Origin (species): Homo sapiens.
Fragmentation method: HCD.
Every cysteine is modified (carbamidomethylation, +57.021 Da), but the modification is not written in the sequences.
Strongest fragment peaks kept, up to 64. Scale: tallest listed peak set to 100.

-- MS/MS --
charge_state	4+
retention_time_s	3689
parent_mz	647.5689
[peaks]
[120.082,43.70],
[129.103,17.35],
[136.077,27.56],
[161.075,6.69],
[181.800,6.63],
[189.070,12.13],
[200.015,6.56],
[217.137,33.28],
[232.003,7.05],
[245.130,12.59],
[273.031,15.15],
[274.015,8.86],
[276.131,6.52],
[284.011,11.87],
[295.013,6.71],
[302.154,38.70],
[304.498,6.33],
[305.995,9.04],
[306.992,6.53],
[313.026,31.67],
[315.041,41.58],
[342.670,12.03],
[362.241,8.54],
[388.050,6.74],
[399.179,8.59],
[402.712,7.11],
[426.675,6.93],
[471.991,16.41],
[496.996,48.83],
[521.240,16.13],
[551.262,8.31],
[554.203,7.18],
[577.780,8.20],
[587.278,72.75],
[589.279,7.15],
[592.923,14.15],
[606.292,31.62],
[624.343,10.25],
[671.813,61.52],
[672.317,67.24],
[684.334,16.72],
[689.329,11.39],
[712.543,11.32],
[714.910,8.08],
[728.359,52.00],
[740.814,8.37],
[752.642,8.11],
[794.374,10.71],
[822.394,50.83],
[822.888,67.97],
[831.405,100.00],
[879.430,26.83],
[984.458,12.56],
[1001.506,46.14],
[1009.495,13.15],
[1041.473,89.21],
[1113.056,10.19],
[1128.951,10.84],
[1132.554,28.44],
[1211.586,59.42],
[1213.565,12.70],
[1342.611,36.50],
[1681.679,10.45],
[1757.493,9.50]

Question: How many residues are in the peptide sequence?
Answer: Residue count: 25.

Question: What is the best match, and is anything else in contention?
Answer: KAGQSDPFLGMIMGLGGGMDFDSKK
Probability correct: 99%

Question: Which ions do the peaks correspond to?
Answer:
  120.082 immonium F
  129.103 y1-H2O+
  161.075 internal-GM-CO
  189.070 internal-GM
  217.137 internal-PF-CO
  245.130 internal-PF
  302.154 internal-LGM
  342.670 b7++
  362.241 y3+
  521.240 y10++
  577.780 y11++
  587.278 b6+
  606.292 y12++
  624.343 y5+
  671.813 y13++
  672.317 y13++ isotope
  684.334 b7+
  728.359 y14++
  822.394 y16++
  822.888 y16++ isotope
  831.405 b8+
  984.458 y9+
  1001.506 b10+
  1041.473 y10+
  1132.554 b11+
  1211.586 y12+
  1342.611 y13+

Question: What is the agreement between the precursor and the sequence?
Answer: Referenced to the computed m/z of 647.5643, the error is +7.1 ppm.

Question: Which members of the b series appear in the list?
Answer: b6, b7, b8, b10 and b11.

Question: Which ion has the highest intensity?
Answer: The peak at m/z 831.405 belongs to b8+, i.e. the first 8 residues (KAGQSDPF), charge 1+.